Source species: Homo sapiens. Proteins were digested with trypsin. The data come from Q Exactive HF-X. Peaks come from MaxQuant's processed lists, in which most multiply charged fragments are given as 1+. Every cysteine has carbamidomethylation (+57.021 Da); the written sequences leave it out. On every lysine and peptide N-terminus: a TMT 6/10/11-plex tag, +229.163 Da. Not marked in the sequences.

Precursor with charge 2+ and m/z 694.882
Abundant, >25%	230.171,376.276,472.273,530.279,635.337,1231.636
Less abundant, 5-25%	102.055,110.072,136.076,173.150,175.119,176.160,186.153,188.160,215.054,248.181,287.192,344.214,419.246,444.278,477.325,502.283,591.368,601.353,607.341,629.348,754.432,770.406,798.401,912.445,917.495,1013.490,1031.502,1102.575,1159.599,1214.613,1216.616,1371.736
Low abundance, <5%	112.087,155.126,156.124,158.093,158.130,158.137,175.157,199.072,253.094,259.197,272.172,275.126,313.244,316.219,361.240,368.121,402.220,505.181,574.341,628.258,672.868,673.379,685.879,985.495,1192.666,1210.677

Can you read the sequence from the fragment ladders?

The precursor's neutral mass is 1387.749 Da, given m/z 694.882 and charge 2+.

y ions, from the C-terminus, starting at water plus a proton (19.018):
y1 376.276: +357.258 = K(+229.16)
y2 477.325: +101.049 = T
y3 591.368: +114.043 = N
y4 754.432: +163.064 = Y
y5 917.495: +163.063 = Y
y7 1102.575: +185.080 = perhaps A + N, or G + Q (order unknown)
Remaining mass between the last y ion and MH+: 286.18 = G with the terminal +229.16

b series, read from the N-terminus, beginning at a proton (1.007):
b1 287.192: +286.185 = G with the terminal +229.16
b2 344.214: +57.022 = G
b3 472.273: +128.059 = Q
b4 635.337: +163.064 = Y
b5 798.401: +163.064 = Y
b6 912.445: +114.044 = N
b7 1013.490: +101.045 = T
Beyond the last b ion, up to the whole peptide (MH+, less water): 357.26 = K(+229.16)

Matched to GGQYYNTK, 1387.750 Da calc.

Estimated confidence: near certain, 99%
Fragment ions: y1 (376.276) | y2 (477.325) | y3 (591.368) | y4 (754.432) | y5 (917.495) | y7 (1102.575) | b1 (287.192) | b2 (344.214) | b3 (472.273) | b4 (635.337) | b5 (798.401) | b6 (912.445) | b7 (1013.490) | y3-NH3 (574.341) | a1 (259.197) | a2 (316.219) | a3 (444.278) | a4 (607.341) | a5 (770.406) | a7 (985.495) | precursor-H2O(2+) (685.879) | imm. Y (136.076) | intact tag (230.171)